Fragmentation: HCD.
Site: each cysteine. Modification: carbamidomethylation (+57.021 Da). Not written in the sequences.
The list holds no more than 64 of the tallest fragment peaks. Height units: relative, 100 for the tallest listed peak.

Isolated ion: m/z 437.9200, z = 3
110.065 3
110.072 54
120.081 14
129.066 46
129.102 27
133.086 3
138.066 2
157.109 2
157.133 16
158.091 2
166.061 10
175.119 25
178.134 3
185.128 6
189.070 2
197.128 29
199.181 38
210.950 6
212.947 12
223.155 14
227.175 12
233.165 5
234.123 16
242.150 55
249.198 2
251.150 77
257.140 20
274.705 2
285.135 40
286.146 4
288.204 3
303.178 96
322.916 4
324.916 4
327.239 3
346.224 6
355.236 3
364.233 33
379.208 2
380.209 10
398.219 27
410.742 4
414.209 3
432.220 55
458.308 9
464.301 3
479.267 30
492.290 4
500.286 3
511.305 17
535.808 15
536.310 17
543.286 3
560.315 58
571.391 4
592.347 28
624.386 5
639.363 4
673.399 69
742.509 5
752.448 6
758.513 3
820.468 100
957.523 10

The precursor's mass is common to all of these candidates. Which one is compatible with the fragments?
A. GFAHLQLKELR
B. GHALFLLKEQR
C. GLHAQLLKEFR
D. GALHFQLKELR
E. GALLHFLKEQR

Choice E, GALLHFLKEQR. Match counts for b and y ions: 2 for A, 8 for B, 2 for C, 7 for D and 17 for E.

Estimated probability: 0.90
Fragment matches: {"110.072": "H immonium", "120.081": "F immonium", "129.066": "b2", "157.109": "y1-H2O", "157.133": "internal AL-CO", "158.091": "y1-NH3", "175.119": "y1", "185.128": "internal AL", "199.181": "internal LL-CO", "223.155": "internal LH-CO", "227.175": "internal LL", "242.150": "b3", "251.150": "internal LH", "257.140": "internal HF-CO", "285.135": "internal HF", "303.178": "y2", "327.239": "a4", "355.236": "b4", "364.233": "internal LLH", "398.219": "internal LHF", "410.742": "y6++", "414.209": "y3-H2O", "432.220": "y3", "464.301": "a5", "479.267": "y7++", "492.290": "b5", "511.305": "internal LLHF", "535.808": "y8++", "536.310": "y8++ iso1", "543.286": "y4-NH3", "560.315": "y4", "592.347": "y9++", "639.363": "b6", "673.399": "y5", "752.448": "b7", "820.468": "y6", "957.523": "y7"}